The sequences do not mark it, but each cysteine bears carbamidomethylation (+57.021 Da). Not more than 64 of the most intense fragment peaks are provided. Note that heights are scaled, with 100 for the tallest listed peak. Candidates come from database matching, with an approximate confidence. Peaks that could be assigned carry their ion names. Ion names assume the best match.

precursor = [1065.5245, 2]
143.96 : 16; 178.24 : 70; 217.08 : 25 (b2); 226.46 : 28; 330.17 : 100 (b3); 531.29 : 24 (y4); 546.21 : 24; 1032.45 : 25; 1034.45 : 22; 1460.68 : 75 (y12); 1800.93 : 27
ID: SELLQVSQQSDQQQQQQK
P(correct): 0.60
Other possibilities: none of these - 0.40

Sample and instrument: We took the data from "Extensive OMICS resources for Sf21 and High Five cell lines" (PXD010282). The study's record names Spodoptera frugiperda and Trichoplusia ni. Protease used: trypsin. Charge deconvolution was applied to those fragments whose charge was readable.